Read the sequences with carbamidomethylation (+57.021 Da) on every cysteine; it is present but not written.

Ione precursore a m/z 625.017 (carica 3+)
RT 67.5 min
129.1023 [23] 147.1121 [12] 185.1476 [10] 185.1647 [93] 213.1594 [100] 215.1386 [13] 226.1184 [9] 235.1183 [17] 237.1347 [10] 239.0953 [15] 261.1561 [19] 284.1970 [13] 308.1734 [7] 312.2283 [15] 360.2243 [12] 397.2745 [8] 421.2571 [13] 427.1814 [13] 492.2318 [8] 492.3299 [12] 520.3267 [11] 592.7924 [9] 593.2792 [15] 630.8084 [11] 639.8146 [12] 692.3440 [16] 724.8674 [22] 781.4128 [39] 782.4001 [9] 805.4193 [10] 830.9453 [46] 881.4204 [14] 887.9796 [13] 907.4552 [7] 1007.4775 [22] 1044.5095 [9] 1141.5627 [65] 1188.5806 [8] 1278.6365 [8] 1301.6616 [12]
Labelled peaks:
147.1121,y1 +K
261.1561,y2 +N
360.2243,y3 +V
907.4552,y8
1044.5095,y9 +H
1141.5627,y10 +P
1278.6365,y11 +H
639.8146,y11(2+)
724.8674,y13(2+) +AV
781.4128,y14(2+) +L
830.9453,y15(2+) +V
213.1594,b2 +VL
312.2283,b3 +V
129.1023,y1-H2O
630.8084,y11-H2O(2+)
185.1647,a2
235.1183,int HP
237.1347,int VH
284.1970,int VLA
308.1734,int AVH
421.2571,int LAVH
Peptide: VLVLAVHPHMETSVVNK, near certain
Mods: none
Formula: C84H141N23O23S
Calculated mass: 1872.0291 Da
Matched intensity: 71%
Backbone bonds with an ion: 10 of 16
From protein: Nitroreductase (BATR1942_15900, A0ABN3ZDM7)
Residues: 3-19
Species: Bacillus atrophaeus

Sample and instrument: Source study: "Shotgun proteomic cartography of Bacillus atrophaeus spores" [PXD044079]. The sample was sourced from Bacillus atrophaeus ATCC 9372. Sample details: strain: ATCC 9372; material: spores; extract: SDS-PAGE single band, trypsin digest. The protein sample was treated with trypsin for digestion. The mass spectrometer was Q Exactive HF.